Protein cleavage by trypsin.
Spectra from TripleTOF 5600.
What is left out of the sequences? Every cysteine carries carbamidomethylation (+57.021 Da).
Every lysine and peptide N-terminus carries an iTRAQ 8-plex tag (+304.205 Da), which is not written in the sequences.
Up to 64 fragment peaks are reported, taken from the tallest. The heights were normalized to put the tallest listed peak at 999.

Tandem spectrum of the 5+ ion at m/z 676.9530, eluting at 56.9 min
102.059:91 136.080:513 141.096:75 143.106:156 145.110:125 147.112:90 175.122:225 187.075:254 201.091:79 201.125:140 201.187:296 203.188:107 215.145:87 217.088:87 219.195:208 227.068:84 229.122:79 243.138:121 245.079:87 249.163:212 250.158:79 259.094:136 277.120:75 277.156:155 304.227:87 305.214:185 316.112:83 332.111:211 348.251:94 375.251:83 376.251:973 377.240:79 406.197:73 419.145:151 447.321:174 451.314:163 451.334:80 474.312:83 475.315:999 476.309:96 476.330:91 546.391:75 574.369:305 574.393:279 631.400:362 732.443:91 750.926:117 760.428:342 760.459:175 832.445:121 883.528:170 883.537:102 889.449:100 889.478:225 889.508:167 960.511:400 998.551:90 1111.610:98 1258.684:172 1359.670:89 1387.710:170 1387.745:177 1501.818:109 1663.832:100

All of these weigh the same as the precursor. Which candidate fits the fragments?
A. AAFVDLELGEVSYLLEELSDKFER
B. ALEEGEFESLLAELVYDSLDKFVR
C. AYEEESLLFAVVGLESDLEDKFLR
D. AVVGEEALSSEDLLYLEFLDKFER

Selected: D, AVVGEEALSSEDLLYLEFLDKFER.

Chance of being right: 0.99
Assigned peaks:
y1: 175.12
cleaved tag: 305.21
internal GEE: 316.11
internal SED: 332.11
a1: 348.25
b1: 376.25
internal YLE: 406.20
a2: 447.32
b2: 475.32
a3: 546.39
b3: 574.39
b4: 631.40
y9^2: 750.93
b5: 760.46
y10^2: 832.45
y4: 883.53
b6: 889.51
y5: 998.55
y8: 1387.75